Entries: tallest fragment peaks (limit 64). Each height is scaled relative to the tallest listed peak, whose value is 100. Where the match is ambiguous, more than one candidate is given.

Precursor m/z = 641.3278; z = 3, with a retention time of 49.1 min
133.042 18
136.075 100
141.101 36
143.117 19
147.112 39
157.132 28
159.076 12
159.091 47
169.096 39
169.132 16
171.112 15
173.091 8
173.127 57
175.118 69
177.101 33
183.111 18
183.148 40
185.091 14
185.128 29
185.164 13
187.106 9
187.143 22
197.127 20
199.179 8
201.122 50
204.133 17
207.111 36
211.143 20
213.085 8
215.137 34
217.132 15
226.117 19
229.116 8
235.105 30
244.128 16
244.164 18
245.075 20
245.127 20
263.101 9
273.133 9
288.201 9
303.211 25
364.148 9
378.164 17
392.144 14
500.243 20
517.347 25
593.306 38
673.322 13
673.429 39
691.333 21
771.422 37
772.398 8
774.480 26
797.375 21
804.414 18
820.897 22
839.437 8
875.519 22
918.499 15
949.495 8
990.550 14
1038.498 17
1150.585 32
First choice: APIFDEVC[+57.0215]DTTGVTLKR (99%)
Matched intensity: 27%; Bonds covered: 11 of 16; Organism: Phaeodactylum tricornutum; Observed mass: 1920.962 Da; Order taken from the database: A1-P2, F4-E6, G12-V13, T14-L15
Fragment assignments: 133.042 immonium C(cam); 141.101 a2; 169.096 b2; 175.118 y1; 303.211 y2; 392.144 internal FDE; 517.347 y4; 673.322 b6; 673.429 y6; 772.398 b7; 774.480 y7; 820.897 y14²⁺; 875.519 y8; 990.550 y9; 1150.585 y10

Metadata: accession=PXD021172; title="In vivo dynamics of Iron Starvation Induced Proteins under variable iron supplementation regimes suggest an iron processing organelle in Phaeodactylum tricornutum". The sample was taken from Phaeodactylum tricornutum. Cleavage enzyme: trypsin. The data come from Q Exactive Plus.